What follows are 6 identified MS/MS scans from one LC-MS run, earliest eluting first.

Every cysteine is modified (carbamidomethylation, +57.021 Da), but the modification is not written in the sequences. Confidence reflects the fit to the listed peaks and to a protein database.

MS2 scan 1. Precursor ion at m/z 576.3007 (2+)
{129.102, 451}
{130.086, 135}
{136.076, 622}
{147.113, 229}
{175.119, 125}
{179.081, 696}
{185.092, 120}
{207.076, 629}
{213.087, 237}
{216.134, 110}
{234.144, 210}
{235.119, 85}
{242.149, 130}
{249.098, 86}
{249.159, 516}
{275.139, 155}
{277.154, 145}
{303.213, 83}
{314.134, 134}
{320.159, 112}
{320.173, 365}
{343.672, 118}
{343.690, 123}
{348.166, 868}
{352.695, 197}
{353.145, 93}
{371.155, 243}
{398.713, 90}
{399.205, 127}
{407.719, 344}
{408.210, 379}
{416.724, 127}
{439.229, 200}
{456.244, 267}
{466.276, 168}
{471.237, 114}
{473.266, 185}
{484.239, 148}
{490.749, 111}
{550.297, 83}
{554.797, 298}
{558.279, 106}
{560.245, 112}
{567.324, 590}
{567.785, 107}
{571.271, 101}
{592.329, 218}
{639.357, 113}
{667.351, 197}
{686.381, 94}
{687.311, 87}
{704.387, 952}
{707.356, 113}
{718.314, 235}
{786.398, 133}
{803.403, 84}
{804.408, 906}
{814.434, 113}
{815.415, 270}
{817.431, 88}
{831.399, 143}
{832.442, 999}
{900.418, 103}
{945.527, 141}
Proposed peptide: [Carbamyl]-YIQHTYRK (99%)
Modified residues: carbamylation on the N-terminus
Precursor error: -1.3 ppm
Taxon: Homo sapiens
Measured neutral mass: 1150.587 Da
Fragment matches: y1 (147.113), y2 (303.213), y3 (466.276), y4 (567.324), y5 (704.387), y5²⁺ (352.695), y6 (832.442), y6²⁺ (416.724), y7 (945.527), y7²⁺ (473.266), b1 (207.076), b2 (320.159), y1-H2O (129.102), y1-NH3 (130.086), y4-NH3 (550.297), y5-H2O²⁺ (343.690), y6-H2O (814.434), y6-NH3 (815.415), y6-H2O²⁺ (407.719), y6-NH3²⁺ (408.210), a1 (179.081), precursor-NH3²⁺ (567.785), internal IQ (242.149), internal YR (320.173), internal HTYR (558.279), immonium Y (136.076)

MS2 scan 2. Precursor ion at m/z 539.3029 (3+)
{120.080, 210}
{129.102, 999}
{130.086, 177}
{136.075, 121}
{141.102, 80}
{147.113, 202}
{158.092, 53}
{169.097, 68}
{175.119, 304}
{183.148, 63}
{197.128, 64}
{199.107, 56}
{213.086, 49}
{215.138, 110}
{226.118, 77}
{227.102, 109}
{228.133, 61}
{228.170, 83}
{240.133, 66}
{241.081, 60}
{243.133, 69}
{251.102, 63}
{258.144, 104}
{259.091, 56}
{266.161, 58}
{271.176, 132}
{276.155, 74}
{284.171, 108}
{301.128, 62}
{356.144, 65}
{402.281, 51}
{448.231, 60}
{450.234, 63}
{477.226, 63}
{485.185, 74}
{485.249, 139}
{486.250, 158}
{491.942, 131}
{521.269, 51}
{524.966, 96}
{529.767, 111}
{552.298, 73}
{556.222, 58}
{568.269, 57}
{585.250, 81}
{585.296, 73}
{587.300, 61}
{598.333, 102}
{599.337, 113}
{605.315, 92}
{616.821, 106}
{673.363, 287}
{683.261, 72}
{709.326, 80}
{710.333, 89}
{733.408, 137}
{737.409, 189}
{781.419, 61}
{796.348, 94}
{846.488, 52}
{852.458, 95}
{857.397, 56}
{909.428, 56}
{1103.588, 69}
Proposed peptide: [Carbamyl]-VKLEEQLKETVEK (99%)
Modified residues: carbamylation on the N-terminus
Precursor error: +2.5 ppm
Taxon: Homo sapiens
Measured neutral mass: 1614.887 Da
Fragment matches: y1 (147.113), y2 (276.155), y5 (605.315), y6 (733.408), y7 (846.488), y9 (1103.588), y9²⁺ (552.298), y10²⁺ (616.821), y11²⁺ (673.363), y12²⁺ (737.409), y12³⁺ (491.942), b2 (271.176), y1-H2O (129.102), y1-NH3 (130.086), y2-H2O (258.144), y5-H2O (587.300)

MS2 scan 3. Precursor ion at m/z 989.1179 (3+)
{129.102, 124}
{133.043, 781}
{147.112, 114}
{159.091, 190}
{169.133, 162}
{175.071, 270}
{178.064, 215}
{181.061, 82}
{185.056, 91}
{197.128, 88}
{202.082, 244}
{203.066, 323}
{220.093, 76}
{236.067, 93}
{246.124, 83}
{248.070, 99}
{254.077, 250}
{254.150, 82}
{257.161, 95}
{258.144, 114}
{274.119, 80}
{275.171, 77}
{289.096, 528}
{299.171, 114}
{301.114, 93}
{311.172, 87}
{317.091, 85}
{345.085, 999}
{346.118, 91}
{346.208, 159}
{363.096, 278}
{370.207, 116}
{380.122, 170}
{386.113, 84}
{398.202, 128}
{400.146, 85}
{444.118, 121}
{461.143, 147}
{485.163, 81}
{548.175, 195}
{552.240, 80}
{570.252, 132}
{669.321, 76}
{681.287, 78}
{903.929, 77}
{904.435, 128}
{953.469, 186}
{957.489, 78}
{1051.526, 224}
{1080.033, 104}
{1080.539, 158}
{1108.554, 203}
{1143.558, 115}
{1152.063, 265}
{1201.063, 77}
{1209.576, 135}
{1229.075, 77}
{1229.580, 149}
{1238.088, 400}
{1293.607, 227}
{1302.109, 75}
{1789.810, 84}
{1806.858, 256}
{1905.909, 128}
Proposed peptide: DSCQGDSGGPLVCRGQLQGLVSWGM[Oxidation]ER (90%)
Modified residues: oxidation on M25
Precursor error: +1.4 ppm
Taxon: Homo sapiens
Measured neutral mass: 2964.332 Da
Fragment matches: y18²⁺ (1051.526), y19²⁺ (1080.033), y20²⁺ (1108.554), y21²⁺ (1152.063), y22²⁺ (1209.576), y23²⁺ (1238.088), y24²⁺ (1302.109), b2 (203.066), b3 (363.096), b5 (548.175), b23²⁺ (1229.580), y21-NH3²⁺ (1143.558), y22-NH3²⁺ (1201.063), y23-H2O²⁺ (1229.075), y24-NH3²⁺ (1293.607), b2-H2O (185.056), b3-H2O (345.085), a2 (175.071), internal SGG (202.082), internal SW-CO (246.124), internal SC (248.070), internal SW (274.119), internal CQ (289.096), internal GQL (299.171), internal QGD (301.114), internal CQG (346.118), internal QLQ (370.207), internal CQGD (461.143), immonium C(cam) (133.043), immonium W (159.091), y19²⁺ M+1 (1080.539)

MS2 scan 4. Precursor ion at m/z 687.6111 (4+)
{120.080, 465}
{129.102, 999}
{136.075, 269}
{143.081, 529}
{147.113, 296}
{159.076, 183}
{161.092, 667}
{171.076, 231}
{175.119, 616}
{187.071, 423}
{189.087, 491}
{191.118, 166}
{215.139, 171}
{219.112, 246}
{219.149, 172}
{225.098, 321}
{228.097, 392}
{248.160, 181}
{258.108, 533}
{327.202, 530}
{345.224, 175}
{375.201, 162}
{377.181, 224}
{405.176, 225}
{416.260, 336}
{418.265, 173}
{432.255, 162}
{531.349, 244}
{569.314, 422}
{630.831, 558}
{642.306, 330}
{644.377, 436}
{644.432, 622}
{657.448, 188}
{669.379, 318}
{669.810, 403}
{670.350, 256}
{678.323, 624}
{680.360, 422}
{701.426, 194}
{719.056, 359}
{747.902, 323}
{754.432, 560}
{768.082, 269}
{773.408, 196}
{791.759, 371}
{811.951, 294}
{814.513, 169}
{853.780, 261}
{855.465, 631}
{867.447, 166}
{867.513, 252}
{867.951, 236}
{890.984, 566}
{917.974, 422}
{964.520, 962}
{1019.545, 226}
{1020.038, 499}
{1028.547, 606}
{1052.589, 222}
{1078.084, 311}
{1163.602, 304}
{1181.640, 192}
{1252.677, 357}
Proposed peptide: STGEAFVQFASKEIAENALGKHKER (99%)
Modified residues: none
Precursor error: +4.2 ppm
Taxon: Homo sapiens
Measured neutral mass: 2746.415 Da
Fragment matches: y1 (175.119), y3 (432.255), y4 (569.314), y6 (754.432), y7 (867.513), y9 (1052.589), y10 (1181.640), y11 (1252.677), y13²⁺ (747.902), y14²⁺ (811.951), y15²⁺ (855.465), y16²⁺ (890.984), y17²⁺ (964.520), y18²⁺ (1028.547), y19²⁺ (1078.084), y19³⁺ (719.056), y20³⁺ (768.082), y21³⁺ (791.759), y23³⁺ (853.780), b2 (189.087), y18-H2O²⁺ (1019.545), y18-NH3²⁺ (1020.038), b2-H2O (171.076), b3-H2O (228.097), a2 (161.092), internal TG (159.076), internal GE (187.071), internal AF-CO (191.118), internal AF (219.112), internal GEA (258.108), internal FVQ (375.201), internal GEAF (405.176), immonium F (120.080)

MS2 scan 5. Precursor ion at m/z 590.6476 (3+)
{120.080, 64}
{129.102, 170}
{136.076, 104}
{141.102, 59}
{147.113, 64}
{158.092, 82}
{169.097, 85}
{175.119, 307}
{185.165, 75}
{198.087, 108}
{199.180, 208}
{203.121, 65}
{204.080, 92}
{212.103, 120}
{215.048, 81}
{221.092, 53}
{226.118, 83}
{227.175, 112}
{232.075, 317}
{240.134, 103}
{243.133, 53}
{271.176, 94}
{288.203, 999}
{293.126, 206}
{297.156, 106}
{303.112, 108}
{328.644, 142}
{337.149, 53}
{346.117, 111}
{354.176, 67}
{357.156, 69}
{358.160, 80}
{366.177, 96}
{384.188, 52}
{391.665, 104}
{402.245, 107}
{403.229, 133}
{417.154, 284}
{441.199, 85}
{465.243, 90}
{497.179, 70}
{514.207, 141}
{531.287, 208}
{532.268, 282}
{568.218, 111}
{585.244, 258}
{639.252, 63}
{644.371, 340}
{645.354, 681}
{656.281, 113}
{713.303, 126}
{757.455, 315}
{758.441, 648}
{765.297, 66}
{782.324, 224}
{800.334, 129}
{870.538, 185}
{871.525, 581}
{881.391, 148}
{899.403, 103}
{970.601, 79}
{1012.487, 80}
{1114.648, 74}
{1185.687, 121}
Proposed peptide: ACANPAAGSVILLEN[Deamidated]LR (99%)
Modified residues: deamidation on N15
Precursor error: +3.8 ppm
Taxon: Homo sapiens
Measured neutral mass: 1768.921 Da
Fragment matches: y1 (175.119), y2 (288.203), y3 (403.229), y4 (532.268), y5 (645.354), y6 (758.441), y7 (871.525), y8 (970.601), y10 (1114.648), y11 (1185.687), b2 (232.075), b3 (303.112), b4 (417.154), b5 (514.207), b6 (585.244), b7 (656.281), b8 (713.303), b9 (800.334), b10 (899.403), b11 (1012.487), y1-NH3 (158.092), y2-NH3 (271.176), b5-NH3 (497.179), b6-NH3 (568.218), b7-NH3 (639.252), b9-H2O (782.324), b10-H2O (881.391), a2 (204.080), internal PA-CO (141.102), internal PA (169.097), internal IL-CO (199.180), internal NP (212.103), internal IL (227.175), internal PAA (240.134), internal LE (243.133), internal PAAG (297.156), internal CAN (346.117), internal ANPA (354.176), internal LEN[Deamidated] (358.160), internal PAAGS (384.188)

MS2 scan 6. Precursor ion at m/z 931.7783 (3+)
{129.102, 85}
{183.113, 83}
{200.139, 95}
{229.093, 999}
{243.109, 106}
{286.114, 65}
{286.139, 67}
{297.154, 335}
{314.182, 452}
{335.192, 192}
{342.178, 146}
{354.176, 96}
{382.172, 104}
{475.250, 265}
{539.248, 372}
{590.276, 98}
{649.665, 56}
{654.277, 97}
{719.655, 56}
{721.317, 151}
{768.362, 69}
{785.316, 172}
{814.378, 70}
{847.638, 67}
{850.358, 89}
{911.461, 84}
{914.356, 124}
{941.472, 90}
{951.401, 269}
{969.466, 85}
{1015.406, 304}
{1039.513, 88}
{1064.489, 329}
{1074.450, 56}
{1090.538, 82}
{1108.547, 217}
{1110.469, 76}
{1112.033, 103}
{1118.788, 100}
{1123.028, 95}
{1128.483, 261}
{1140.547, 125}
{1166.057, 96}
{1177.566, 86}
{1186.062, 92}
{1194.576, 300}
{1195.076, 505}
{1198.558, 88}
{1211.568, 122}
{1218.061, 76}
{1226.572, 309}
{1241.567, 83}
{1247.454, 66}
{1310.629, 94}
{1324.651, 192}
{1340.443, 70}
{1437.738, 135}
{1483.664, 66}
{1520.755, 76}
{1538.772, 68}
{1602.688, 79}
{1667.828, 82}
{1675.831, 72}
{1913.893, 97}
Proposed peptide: GGNIGDGGGAADRVINQILTEMDGM[Oxidation]STK (90%)
Modified residues: oxidation on M25
Precursor error: +2.2 ppm
Taxon: Homo sapiens
Measured neutral mass: 2792.313 Da
Fragment matches: y3 (335.192), y5 (539.248), y6 (654.277), y7 (785.316), y8 (914.356), y9 (1015.406), y10 (1128.483), y11 (1241.567), y13 (1483.664), y21²⁺ (1112.033), y22²⁺ (1140.547), y24²⁺ (1226.572), b3 (229.093), b4 (342.178), b15 (1310.629), y1-H2O (129.102), y5-CH4SO (475.250), y7-CH4SO (721.317), y8-CH4SO (850.358), y9-CH4SO (951.401), y10-CH4SO (1064.489), y10-H2O (1110.469), y11-CH4SO (1177.566), y22-CH4SO²⁺ (1108.547), y24-CH4SO²⁺ (1194.576), y24-NH3²⁺ (1218.061), b5-NH3 (382.172), b14-H2O²⁺ (590.276), b17-NH3²⁺ (768.362), a4 (314.182), internal GGGA (243.109), internal IGD (286.139), y24-CH4SO²⁺ M+1 (1195.076)

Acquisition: Source species: Homo sapiens. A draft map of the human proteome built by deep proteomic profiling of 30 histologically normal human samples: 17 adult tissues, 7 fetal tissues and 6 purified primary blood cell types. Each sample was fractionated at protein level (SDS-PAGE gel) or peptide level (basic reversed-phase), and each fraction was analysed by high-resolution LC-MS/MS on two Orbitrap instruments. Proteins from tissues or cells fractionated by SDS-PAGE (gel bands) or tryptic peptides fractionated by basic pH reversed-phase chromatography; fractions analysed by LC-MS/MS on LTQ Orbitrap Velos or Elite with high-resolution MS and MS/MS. The sample: clinical group: histologically normal; time: fetal; material: testis; extract: basic reversed-phase peptide fractionation; method: basic reversed-phase fractionation, LTQ Orbitrap Elite; fraction: 25. Cleavage enzyme: trypsin. These are HCD spectra.